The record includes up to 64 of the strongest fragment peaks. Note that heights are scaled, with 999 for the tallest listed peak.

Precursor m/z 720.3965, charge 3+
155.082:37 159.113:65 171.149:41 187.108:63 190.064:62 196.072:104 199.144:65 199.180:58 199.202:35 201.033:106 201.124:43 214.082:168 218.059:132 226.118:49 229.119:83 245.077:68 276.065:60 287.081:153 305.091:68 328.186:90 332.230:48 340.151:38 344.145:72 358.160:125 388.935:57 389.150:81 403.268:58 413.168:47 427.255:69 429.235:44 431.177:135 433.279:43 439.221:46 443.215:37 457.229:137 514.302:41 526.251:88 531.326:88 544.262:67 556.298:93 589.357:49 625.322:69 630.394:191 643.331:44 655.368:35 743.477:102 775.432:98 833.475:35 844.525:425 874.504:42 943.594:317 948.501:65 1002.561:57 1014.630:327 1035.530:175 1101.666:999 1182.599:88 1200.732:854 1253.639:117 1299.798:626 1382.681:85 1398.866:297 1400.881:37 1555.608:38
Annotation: {"159.113": "internal-SV-CO", "171.149": "internal-VV-CO", "187.108": "internal-SV", "190.064": "a2", "199.144": "internal-VV", "201.124": "internal-VT", "218.059": "b2", "229.119": "internal-VE", "245.077": "internal-ED", "287.081": "b3-H2O", "305.091": "b3", "328.186": "internal-DIV", "332.230": "y3", "340.151": "internal-EDI-H2O", "344.145": "internal-VED", "358.160": "internal-EDI", "403.268": "y4", "427.255": "internal-DIVV", "431.177": "internal-SVED", "457.229": "internal-VEDI", "514.302": "y5-NH3", "531.326": "y5", "630.394": "y6", "743.477": "y7", "844.525": "y8", "943.594": "y9", "1014.630": "y10", "1101.666": "y11", "1200.732": "y12", "1299.798": "y13", "1398.866": "y14"}
Interpretation: GC[+57.0215]SVEDIVVVSAVTLVQAGKK, probability 0.99
Chemical formula: C93H163N25O31S | Calculated monoisotopic mass: 2158.1668 Da | Error: +0.4 ppm | Explained intensity: 72% | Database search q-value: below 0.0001 | From protein: Phosphate acetyltransferase (pta, A0A0B7GS72) | Residues: 315-335 | Residues the ladder does not order: G1-C2, V4-I7, G19-K21
Likely interfering peptide: LLC[+57.0215]DLYEAFSDAESLTGKK, 3+, precursor 720.69. Ions: y4 433.279, y8 833.475, y9 948.501, y10 1035.530, y11 1182.599, y12 1253.639, y13 1382.681

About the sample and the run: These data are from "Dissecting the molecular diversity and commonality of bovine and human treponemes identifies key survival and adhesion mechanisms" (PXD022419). Sample details: organism: Treponema phagedenis; material: cell pellet. Enzymatic digestion was performed using trypsin. Analysis was carried out on Q Exactive.